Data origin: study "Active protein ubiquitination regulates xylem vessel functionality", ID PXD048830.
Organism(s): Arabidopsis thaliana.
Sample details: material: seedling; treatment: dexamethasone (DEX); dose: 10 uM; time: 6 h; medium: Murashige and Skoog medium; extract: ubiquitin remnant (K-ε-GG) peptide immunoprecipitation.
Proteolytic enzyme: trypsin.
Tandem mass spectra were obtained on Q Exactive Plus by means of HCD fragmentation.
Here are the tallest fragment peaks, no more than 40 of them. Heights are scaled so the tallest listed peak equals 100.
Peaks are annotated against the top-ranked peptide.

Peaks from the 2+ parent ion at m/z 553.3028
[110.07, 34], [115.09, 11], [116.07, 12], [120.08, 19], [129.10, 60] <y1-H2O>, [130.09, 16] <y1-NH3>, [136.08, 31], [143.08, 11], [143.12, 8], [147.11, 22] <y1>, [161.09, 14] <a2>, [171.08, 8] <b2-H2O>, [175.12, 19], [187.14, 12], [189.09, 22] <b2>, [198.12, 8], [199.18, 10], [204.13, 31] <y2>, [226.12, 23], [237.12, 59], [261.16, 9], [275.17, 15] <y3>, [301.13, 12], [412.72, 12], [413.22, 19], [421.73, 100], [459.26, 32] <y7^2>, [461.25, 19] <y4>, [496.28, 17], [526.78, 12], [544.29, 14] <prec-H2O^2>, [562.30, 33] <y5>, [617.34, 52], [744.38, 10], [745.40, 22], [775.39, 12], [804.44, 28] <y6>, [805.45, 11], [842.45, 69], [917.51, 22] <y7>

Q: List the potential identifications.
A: STLK[+114.0429]TWAGK
Probability: 99%
Alternative assignments: none

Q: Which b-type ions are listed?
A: b2.

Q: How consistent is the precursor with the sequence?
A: Theoretical m/z 553.3037; mass error -1.5 ppm.

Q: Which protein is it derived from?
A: Fructose-bisphosphate aldolase 8, cytosolic (FBA8, Q9LF98), residues 303 to 311; the same sequence is also encoded elsewhere (other genes: 3).